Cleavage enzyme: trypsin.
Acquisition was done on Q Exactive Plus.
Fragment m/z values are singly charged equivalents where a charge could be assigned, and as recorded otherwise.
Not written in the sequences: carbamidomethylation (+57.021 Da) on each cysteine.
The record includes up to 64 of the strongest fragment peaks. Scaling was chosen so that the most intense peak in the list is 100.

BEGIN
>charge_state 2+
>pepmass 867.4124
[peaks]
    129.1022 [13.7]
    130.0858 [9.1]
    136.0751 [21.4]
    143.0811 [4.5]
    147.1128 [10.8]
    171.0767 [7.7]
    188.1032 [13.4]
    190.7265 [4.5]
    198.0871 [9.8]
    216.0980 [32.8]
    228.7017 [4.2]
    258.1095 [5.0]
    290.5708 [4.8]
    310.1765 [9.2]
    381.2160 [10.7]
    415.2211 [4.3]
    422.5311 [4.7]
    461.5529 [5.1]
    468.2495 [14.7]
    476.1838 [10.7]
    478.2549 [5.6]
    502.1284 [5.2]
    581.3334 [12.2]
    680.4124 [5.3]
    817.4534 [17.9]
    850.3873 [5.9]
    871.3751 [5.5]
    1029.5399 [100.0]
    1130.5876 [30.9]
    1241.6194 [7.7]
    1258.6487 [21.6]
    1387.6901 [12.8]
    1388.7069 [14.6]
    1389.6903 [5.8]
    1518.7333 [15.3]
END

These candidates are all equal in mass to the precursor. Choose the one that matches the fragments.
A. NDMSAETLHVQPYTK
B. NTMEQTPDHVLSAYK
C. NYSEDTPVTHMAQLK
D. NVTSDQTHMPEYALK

B
Per candidate, the matched b and y ions number 1 for A, 13 for B, 1 for C and 1 for D.

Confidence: 0.99
Peak labels: 129.1022 [y1-H2O]; 130.0858 [y1-NH3]; 136.0751 [immonium Y]; 147.1128 [y1]; 188.1032 [a2]; 198.0871 [b2-H2O]; 216.0980 [b2]; 258.1095 [internal-EQ]; 310.1765 [y2]; 381.2160 [y3]; 468.2495 [y4]; 476.1838 [b4]; 581.3334 [y5]; 817.4534 [y7]; 1029.5399 [y9]; 1130.5876 [y10]; 1241.6194 [y11-NH3]; 1258.6487 [y11]; 1387.6901 [y12]; 1518.7333 [y13]